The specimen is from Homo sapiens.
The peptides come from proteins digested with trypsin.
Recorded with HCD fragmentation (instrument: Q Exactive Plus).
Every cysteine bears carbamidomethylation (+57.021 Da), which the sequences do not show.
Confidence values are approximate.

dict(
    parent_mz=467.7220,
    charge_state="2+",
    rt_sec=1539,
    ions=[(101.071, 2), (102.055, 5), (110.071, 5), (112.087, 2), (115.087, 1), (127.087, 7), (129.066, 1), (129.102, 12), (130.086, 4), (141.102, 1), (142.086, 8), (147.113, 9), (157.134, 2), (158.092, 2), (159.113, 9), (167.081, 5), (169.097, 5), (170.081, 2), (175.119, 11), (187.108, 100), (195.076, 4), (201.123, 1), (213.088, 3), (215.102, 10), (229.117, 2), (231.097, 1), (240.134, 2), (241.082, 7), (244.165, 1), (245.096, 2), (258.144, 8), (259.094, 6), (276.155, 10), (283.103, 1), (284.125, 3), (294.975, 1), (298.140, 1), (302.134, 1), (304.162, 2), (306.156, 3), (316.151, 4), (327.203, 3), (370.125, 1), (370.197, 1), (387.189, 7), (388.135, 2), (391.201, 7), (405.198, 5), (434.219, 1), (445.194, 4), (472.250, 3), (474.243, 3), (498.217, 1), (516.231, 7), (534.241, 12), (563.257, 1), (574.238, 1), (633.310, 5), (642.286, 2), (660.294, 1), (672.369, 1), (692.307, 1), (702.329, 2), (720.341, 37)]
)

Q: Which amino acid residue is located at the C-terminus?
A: Lysine (K)

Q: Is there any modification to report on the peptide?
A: The answer is no.

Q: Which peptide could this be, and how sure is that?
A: DVSVEEEK (99%)

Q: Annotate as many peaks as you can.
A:
102.055	imm(E)
129.102	y1-H2O
130.086	y1-NH3
147.113	y1
187.108	a2
201.123	internal-VE-CO
215.102	b2
229.117	internal-VE
231.097	internal-EE-CO
241.082	internal-EE-H2O
258.144	y2-H2O
259.094	internal-EE
276.155	y2
284.125	b3-H2O
298.140	internal-SVE-H2O
302.134	b3
316.151	internal-SVE
370.125	internal-EEE-H2O
387.189	y3-H2O
388.135	internal-EEE
405.198	y3
445.194	internal-SVEE
516.231	y4-H2O
534.241	y4
633.310	y5
702.329	y6-H2O
720.341	y6

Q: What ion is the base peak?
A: For m/z 187.108, the assignment is a2: the first 2 residues (DV), charge 1+, minus CO.